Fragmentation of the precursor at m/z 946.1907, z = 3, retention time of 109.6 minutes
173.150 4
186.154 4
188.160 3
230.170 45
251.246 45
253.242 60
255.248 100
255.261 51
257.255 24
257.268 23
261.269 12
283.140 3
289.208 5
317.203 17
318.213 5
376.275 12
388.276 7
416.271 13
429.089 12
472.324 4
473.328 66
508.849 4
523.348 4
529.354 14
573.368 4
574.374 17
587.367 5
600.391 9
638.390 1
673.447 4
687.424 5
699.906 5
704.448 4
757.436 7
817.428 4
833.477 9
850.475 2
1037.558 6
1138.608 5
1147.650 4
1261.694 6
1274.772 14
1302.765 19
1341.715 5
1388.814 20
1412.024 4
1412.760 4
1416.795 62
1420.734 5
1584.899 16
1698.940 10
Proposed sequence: (tmt)-SVLASK(tmt)EENPANTGFC(cam)VTPK(tmt)
P(correct): 99%
Alternative assignments: none
Modified residues: a TMT 6/10/11-plex tag on the N-terminus, a TMT 6/10/11-plex tag on K6, carbamidomethylation on C16 and a TMT 6/10/11-plex tag on K20
Calculated monoisotopic mass: 2835.5409 Da
Intensity explained: 50%
Backbone bonds with an ion: 17 of 19
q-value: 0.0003
Observed mass: 2835.550 Da
Identified fragments: 230.170 whole tag | 283.140 internal-NPA | 289.208 a1 | 317.203 b1 | 376.275 y1 | 388.276 a2 | 416.271 b2 | 473.328 y2 | 529.354 b3 | 574.374 y3 | 587.367 b7++ | 600.391 b4 | 673.447 y4 | 687.424 b5 | 699.906 b9-H2O++ | 757.436 b10++ | 833.477 y5 | 1037.558 y7 | 1138.608 y8 | 1274.772 a8 | 1302.765 b8 | 1388.814 a9 | 1416.795 b9 | 1420.734 y11 | 1584.899 b11 | 1698.940 b12

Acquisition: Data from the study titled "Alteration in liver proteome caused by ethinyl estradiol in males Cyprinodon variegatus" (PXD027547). Sampled organism(s): Cyprinodon variegatus. Recorded for this sample: run type: fraction series; material: liver; sex: male; TMT mix: 5 ethinyl estradiol 100 ng/L pools and 5 solvent control (DMSO) pools; time: 7 days exposure. enzyme=trypsin. Instrument used: LTQ Orbitrap Elite.